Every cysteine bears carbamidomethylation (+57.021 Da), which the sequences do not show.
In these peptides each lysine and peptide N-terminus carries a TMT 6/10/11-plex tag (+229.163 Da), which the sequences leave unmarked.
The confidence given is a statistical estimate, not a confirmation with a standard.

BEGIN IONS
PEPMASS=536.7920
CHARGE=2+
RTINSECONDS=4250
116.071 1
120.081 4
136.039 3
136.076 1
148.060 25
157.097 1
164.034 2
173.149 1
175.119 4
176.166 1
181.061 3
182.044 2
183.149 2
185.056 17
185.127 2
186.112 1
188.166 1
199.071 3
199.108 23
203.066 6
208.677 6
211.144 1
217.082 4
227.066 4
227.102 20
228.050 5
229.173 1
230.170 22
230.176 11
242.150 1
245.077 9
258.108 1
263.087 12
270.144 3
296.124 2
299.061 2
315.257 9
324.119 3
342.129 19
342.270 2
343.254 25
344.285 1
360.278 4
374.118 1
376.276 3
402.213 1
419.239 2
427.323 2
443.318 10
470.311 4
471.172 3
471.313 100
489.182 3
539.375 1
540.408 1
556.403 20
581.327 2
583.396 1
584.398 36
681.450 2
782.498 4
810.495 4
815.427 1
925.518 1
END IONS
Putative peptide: IQLPEDE (very strong, 99%)
Modifications: only the fixed ones | Elemental formula: C44[13C]4H78N9[15N]O17 | Calculated mass: 1071.5651 Da | Share of listed intensity explained: 75% | Cleavages seen: 6 of 6 | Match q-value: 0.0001 | Taxon: Homo sapiens
Identified fragments:
471.31,b2
584.40,b3
343.25,b1
148.06,y1
199.11,internal PE-CO
230.17,intact tag
556.40,a3
227.10,internal PE
342.13,internal PED
263.09,y2
443.32,a2
315.26,a1
245.08,y2-H2O
810.50,b5
782.50,a5
489.18,y4
471.17,y4-H2O
324.12,internal PED-H2O
681.45,b4
183.15,internal LP-CO
925.52,b6
211.14,internal LP
242.15,internal QL
374.12,y3-H2O

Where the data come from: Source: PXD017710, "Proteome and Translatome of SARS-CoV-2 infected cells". Origin (species): Homo sapiens. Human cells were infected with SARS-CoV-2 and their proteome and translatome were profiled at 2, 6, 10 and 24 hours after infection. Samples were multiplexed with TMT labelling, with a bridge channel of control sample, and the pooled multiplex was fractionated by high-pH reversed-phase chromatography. Experimental condition: run type: fraction series; material: cells; fraction: 1. Proteolysis was carried out with trypsin. Peptides were fragmented with HCD and the spectra were recorded on Q Exactive HF.